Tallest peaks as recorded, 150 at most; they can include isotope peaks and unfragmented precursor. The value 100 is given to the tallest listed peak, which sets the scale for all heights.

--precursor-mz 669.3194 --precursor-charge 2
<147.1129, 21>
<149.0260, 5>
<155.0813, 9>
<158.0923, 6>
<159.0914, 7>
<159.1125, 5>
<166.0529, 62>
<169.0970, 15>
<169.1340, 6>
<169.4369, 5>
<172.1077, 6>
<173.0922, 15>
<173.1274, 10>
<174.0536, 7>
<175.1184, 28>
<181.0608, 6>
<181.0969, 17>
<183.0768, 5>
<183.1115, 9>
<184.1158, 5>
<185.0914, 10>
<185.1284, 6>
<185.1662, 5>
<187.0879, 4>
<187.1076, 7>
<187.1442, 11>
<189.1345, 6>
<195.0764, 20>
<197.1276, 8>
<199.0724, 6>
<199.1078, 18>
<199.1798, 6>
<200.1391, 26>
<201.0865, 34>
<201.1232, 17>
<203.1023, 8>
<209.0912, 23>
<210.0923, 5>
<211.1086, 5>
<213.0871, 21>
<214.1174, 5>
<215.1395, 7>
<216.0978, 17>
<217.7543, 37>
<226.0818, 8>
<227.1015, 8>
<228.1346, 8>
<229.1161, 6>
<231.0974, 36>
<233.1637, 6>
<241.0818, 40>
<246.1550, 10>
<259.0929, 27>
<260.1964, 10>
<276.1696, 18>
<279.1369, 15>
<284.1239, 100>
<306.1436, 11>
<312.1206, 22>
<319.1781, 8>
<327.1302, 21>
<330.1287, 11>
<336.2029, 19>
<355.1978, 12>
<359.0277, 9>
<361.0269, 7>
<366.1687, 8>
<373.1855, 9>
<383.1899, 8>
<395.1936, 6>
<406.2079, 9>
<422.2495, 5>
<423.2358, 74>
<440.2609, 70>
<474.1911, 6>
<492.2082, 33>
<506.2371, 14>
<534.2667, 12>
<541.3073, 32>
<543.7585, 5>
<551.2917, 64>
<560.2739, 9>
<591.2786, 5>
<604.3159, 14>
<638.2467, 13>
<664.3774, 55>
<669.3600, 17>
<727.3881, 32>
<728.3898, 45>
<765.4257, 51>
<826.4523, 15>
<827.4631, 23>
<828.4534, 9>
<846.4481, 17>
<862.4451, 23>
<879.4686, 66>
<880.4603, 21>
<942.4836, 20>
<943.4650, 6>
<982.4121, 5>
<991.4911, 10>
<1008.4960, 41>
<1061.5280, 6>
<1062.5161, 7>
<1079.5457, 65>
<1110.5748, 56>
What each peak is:
mz,ion
189.1345,y1
336.2029,y2
423.2358,y3
551.2917,y4
664.3774,y5
765.4257,y6
879.4686,y7
1079.5457,y9
259.0929,b2
330.1287,b3
172.1077,y1-NH3
319.1781,y2-NH3
406.2079,y3-NH3
534.2667,y4-NH3
862.4451,y7-NH3
991.4911,y8-NH3
1061.5280,y9-H2O
1062.5161,y9-NH3
241.0818,b2-H2O
312.1206,b3-H2O
231.0974,a2
Putative IDs:
#1 EEAENTLQSFR[Methyl]	0.85
Chemical formula: C56H88N16O22; Bond coverage: 9 of 10; From protein: Vimentin (VIM, P08670); Taxon: Homo sapiens; Order taken from the database: none

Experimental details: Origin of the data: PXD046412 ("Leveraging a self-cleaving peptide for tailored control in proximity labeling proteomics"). Sampled organism(s): Homo sapiens. The sample: material: cells; extract: streptavidin pull-down of biotinylated proteins. Protease for the digest: trypsin. Mass spectrometer used: Q Exactive HF. Fragment peaks have been charge-reduced to 1+ wherever their charge could be determined.